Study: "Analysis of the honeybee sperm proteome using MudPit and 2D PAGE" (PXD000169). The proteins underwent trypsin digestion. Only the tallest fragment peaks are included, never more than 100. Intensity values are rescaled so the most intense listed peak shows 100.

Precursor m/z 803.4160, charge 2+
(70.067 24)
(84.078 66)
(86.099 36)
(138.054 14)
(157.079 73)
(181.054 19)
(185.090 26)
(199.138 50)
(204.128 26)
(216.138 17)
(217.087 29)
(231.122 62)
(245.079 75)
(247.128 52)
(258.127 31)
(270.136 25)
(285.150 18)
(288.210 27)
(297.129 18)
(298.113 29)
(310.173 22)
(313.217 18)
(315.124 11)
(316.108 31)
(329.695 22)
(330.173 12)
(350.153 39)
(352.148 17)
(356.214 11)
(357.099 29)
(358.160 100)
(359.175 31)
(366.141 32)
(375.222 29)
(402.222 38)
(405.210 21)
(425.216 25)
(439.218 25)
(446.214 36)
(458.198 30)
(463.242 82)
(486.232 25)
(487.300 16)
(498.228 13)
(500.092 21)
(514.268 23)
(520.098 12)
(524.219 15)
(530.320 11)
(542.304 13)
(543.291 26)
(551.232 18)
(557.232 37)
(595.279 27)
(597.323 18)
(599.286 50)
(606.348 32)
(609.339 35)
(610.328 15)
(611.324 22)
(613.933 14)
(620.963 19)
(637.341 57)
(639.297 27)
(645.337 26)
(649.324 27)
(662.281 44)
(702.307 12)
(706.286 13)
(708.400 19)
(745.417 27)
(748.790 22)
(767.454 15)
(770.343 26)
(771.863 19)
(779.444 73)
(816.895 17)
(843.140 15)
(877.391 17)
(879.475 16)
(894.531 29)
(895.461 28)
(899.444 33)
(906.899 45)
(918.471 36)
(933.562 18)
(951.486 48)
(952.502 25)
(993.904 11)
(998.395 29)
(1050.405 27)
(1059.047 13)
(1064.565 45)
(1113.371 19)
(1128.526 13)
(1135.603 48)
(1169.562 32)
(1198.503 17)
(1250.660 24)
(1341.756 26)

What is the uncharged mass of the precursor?
It comes to 1604.817 Da, via (m/z − 1.00728) × 2.

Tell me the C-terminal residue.
That is lysine (K).

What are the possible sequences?
- DEILALGDAVYAEVK: confident

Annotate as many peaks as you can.
imm L/I (86.099); a2 (217.087); b2 (245.079); a3 (330.173); b3 (358.160); y3 (375.222); y8-NH3++ (439.218); b5 (542.304); y5 (609.339); b6-H2O (637.341); y6 (708.400); y7 (779.444); y9 (951.486); y9 13C (952.502); y10 (1064.565); y11 (1135.603)

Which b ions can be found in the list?
b2, b3 and b5.

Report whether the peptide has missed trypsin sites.
None were missed.

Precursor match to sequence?
The calculated m/z comes out at 803.4222, for an error of -7.7 ppm.